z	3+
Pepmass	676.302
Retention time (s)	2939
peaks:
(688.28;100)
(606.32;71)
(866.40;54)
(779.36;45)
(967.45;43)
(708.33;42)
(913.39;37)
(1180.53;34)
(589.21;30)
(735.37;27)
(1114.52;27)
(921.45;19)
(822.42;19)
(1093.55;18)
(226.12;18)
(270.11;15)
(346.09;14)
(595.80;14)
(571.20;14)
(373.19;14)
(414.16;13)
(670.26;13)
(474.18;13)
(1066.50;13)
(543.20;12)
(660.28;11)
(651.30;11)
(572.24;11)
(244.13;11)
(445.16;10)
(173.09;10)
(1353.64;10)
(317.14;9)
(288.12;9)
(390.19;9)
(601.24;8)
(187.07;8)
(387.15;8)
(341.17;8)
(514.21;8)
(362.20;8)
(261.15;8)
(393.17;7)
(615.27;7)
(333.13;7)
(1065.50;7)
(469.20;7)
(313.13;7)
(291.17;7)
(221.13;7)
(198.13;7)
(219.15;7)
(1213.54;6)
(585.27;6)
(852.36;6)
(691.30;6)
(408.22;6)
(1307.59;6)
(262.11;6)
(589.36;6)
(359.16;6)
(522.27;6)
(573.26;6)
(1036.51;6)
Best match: DKDDDVPQFTSAGENFNK
How sure: near certain, 99%
Mods: none
Explained intensity: 56%
Cleavages seen: 14 of 17
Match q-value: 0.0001
Neutral mass: 2025.884 Da
Explained peaks:
187.07: int(GE)
226.12: b2-18
244.13: b2
261.15: y2
317.14: int(TSAG)
346.09: int(DDD)
373.19: int(PQF)
390.19: y7(2+)
393.17: b7(2+)
408.22: y3
445.16: int(DDDV)
474.18: b4
522.27: y4
571.20: b5-18
589.21: b5
651.30: y5
660.28: a6
670.26: b6-18
688.28: b6
691.30: y6-17
708.33: y6
779.36: y7
866.40: y8
913.39: b8
967.45: y9
1114.52: y10

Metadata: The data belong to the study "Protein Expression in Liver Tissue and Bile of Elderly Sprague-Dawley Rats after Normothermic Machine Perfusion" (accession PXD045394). This sample is of Rattus norvegicus origin. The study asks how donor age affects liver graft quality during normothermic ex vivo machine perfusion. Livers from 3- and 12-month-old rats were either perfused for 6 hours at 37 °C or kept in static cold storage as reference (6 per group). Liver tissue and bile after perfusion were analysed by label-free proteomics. The digest was prepared with trypsin. Data acquired on impact II.